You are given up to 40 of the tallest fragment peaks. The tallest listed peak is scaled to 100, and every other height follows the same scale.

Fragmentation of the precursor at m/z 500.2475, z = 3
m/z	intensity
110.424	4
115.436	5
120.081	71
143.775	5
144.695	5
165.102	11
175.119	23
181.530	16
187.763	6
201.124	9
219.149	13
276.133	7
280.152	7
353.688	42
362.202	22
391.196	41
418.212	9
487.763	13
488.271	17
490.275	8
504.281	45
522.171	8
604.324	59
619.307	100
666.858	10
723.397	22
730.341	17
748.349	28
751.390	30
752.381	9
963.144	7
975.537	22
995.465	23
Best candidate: IRGYNFEDLTDR [0.99]
Modified residues: none
Molecular formula: C65H99N19O22
Precursor mass error: -0.4 ppm
Share of listed intensity explained: 65%
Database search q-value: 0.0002
Protein: WD repeat-containing protein 26 (WDR26, Q9H7D7)
Observed mass: 1497.721 Da
Residues the ladder does not order: I1-Y4, T10-D11
Fragment annotation: 120.081 = Imm-F, 175.119 = y1, 391.196 = y3, 490.275 = b4, 504.281 = y4, 604.324 = b5, 619.307 = y5, 723.397 = a6, 730.341 = y6-H2O, 748.349 = y6, 751.390 = b6, 995.465 = b8

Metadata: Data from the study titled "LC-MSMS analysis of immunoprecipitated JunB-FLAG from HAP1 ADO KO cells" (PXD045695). The analysed material came from Homo sapiens. Sample conditions: strain: HAP1; material: cells; genotype: ADO knockout, transfected with JUNB-FLAG plasmid; health: chronic myelogenous leukemia derived cell line; treatment: non-targeting control siRNA; dose: 25 nM siRNA; medium: IMDM; extract: JUNB-FLAG immunoprecipitation (Flag-Trap), Arg-C digest. The spectra come from Orbitrap Eclipse, and fragmentation was by HCD.